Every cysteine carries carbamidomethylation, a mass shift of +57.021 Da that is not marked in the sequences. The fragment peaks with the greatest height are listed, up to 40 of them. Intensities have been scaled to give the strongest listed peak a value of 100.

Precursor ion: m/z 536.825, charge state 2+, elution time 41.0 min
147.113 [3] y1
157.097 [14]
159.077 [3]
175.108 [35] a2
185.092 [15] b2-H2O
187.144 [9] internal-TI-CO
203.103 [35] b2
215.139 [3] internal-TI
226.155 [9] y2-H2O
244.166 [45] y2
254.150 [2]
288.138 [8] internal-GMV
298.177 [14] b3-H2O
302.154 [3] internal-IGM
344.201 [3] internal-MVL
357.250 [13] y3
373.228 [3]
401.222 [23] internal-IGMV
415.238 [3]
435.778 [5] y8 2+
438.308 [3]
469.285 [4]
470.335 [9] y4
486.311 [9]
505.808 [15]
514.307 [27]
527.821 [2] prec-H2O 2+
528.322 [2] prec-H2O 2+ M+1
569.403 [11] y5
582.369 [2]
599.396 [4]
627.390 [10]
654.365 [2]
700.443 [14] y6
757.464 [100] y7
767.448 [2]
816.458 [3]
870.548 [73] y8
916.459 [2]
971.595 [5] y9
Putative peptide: TTIGMVLLPK, 99%
PTMs: none
Chemical formula: C49H89N11O13S
Calculated monoisotopic mass: 1071.6362 Da
Cleavages seen: 9 of 9
Observed mass: 1071.635 Da
Order not shown by the fragments: none

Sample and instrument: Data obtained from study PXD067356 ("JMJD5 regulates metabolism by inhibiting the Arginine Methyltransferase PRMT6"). The study's record names Homo sapiens and Mus musculus. Sample details: genotype: JMJD5 catalytically dead mutant. Protease for the digest: trypsin. Measured on Orbitrap Fusion Lumos (HCD).